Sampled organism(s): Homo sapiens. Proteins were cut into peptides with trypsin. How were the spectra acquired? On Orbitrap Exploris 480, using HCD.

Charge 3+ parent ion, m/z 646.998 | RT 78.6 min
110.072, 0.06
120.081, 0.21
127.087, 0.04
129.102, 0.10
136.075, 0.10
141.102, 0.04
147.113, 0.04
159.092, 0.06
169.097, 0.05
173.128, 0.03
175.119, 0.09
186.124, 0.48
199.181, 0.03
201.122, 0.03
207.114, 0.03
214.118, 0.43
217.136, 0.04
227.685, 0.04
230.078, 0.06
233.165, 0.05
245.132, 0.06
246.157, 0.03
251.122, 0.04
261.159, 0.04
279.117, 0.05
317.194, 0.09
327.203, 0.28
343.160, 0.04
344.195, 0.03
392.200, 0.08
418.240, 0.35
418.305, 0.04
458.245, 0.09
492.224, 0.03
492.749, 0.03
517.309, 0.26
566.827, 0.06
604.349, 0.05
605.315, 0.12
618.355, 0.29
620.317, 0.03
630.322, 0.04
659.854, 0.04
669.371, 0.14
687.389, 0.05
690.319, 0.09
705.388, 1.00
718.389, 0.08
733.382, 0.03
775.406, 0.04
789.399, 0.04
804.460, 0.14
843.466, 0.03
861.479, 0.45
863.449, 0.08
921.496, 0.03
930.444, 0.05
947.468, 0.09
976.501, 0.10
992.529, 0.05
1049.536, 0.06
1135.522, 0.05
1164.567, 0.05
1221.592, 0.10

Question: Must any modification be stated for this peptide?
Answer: No, none.

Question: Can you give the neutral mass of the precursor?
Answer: 1937.972 Da [(m/z − 1.00728) × 3].

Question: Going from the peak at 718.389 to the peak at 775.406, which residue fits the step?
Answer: Taking the difference yields 57.017, in agreement with glycine (G), residue mass 57.021.

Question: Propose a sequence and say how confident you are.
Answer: NVIMFLGDGMGVSTVTAAR (confidence 0.99)

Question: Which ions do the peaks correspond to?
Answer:
- F immonium, 120.081
- TV-28 internal, 173.128
- y1, 175.119
- a2, 186.124
- TV internal, 201.122
- b2, 214.118
- IM-28 internal, 217.136
- GDG internal, 230.078
- FL-28 internal, 233.165
- IM internal, 245.132
- y2, 246.157
- MF-28 internal, 251.122
- FL internal, 261.159
- MF internal, 279.117
- y3, 317.194
- b3, 327.203
- LGDG internal, 343.160
- y7-18^2, 344.195
- IMF internal, 392.200
- y4, 418.240
- b4, 458.245
- y5, 517.309
- b5, 605.315
- y6, 618.355
- y7-18, 687.389
- y7, 705.388
- b6, 718.389
- b7, 775.406
- y8, 804.460
- y9-18, 843.466
- y9, 861.479
- y17^2, 863.449
- b9-17, 930.444
- b9, 947.468
- y10, 992.529
- y11, 1049.536
- b11, 1135.522
- y12, 1164.567
- y13, 1221.592

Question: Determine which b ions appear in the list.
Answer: b2, b3, b4, b5, b6, b7, b9 and b11.

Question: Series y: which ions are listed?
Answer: y1, y2, y3, y4, y5, y6, y7, y8, y9, y10, y11, y12, y13 and y17.

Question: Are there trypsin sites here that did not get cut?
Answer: The peptide contains none.

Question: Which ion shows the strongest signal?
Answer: m/z 705.388 is due to y7, that is, the last 7 residues (STVTAAR), charge 1+.